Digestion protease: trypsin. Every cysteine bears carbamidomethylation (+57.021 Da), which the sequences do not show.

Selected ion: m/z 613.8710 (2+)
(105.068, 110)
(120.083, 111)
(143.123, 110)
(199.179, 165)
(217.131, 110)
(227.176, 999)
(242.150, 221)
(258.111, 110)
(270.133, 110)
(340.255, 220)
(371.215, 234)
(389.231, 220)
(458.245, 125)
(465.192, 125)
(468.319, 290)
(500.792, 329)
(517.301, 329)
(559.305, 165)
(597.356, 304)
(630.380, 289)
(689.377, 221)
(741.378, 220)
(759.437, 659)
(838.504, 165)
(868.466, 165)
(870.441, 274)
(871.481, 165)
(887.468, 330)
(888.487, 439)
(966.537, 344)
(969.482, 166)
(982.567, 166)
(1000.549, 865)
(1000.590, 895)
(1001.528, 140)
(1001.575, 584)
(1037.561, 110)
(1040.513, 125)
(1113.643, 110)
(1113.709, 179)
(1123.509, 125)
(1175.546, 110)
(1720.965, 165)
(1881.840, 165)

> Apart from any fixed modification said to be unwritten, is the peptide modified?
No, none.

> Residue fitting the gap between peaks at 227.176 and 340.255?
The two peaks differ by 113.079; this matches leucine or isoleucine (L/I), residue mass 113.084.

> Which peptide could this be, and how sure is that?
1. LLLQELQELK (0.99)

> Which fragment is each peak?
- y(4), 517.301
- y(5), 630.380
- y(6), 759.437
- y(7), 887.468
- y(8), 1000.549
- y(8)++, 500.792
- y(9), 1113.643
- b(2), 227.176
- b(3), 340.255
- b(4), 468.319
- b(5), 597.356
- b(7), 838.504
- y(6)-H2O++, 371.215
- y(7)-NH3, 870.441
- y(8)-H2O, 982.567
- a(2), 199.179
- LQ internal, 242.150
- QE internal, 258.111